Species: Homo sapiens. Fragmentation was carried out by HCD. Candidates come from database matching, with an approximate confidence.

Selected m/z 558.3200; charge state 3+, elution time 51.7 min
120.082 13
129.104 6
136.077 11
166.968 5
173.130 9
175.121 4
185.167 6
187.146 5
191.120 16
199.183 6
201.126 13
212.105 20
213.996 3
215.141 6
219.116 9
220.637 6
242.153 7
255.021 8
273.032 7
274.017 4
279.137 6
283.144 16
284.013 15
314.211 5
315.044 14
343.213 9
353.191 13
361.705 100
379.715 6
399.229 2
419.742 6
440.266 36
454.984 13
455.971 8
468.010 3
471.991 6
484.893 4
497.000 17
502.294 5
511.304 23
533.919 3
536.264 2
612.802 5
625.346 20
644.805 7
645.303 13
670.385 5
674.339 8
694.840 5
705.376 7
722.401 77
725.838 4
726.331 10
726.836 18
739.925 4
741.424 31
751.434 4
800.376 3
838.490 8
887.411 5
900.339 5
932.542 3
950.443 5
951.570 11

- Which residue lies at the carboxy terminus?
  Arginine [R].

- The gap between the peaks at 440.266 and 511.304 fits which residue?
  The step is 71.038; alanine (A) has residue mass 71.037 and matches it.

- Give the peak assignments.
  175.12 is y1 +R, 343.21 is y3 +PA, 440.27 is y4 +P, 220.64 is y4(2+), 511.30 is y5 +A, 625.35 is y6 +N, 722.40 is y7 +P, 361.71 is y7(2+), 932.54 is y9 +PI, 502.29 is y10(2+) +A, 201.13 is b2 +SL, 314.21 is b3 +L, 670.39 is b6 +QLD, 741.42 is b7 +A, 951.57 is b9 +PI, 705.38 is y7-17, 353.19 is y7-17(2+), 173.13 is a2, 212.11 is int. PN, 242.15 is int. LQ, 283.14 is int. PNA

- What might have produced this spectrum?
  SLLQLDAPIPNAPPAR (very high, 99%)